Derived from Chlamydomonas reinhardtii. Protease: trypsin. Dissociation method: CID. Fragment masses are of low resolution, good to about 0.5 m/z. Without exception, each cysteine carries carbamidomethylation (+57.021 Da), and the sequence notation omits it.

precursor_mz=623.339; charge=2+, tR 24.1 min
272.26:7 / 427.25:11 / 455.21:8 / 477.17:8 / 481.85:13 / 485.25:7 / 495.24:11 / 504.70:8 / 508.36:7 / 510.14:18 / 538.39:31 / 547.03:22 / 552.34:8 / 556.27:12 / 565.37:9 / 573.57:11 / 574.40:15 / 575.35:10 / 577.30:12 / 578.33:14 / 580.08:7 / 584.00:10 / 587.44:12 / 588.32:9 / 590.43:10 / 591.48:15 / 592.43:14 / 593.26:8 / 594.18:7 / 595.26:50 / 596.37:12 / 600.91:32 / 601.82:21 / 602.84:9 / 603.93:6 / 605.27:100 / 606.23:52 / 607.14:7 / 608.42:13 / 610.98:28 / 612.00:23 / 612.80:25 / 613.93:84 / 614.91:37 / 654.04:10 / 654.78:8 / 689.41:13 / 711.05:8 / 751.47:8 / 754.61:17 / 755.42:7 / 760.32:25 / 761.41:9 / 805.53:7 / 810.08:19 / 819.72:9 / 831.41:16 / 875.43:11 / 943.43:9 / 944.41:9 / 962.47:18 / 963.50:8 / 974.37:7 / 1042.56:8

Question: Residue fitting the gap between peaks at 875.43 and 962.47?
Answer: Delta = 87.04; match: serine (S) (residue mass 87.03).

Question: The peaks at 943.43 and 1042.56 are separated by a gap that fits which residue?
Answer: A gap of 99.13 fits valine (V), residue mass 99.07.

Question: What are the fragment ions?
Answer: 760.32 is y7, 875.43 is y8 +D, 962.47 is y9 +S, 481.85 is y9²⁺, 538.39 is y10²⁺ +L, 595.26 is y11²⁺ +L, 943.43 is b9, 1042.56 is b10 +V, 485.25 is y5-H2O, 613.93 is prec-H2O²⁺, 761.41 is y7+i, 963.50 is y9+i

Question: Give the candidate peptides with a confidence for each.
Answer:
1) GLLSDKEAEVGK (99%)

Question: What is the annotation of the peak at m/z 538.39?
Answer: At m/z 538.39: y10²⁺, corresponding to the last 10 residues (LSDKEAEVGK), charge 2+.

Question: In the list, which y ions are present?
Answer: y7, y8, y9, y10 and y11.

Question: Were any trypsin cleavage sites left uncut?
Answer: 1, namely after K6.

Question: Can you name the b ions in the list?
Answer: b9 and b10.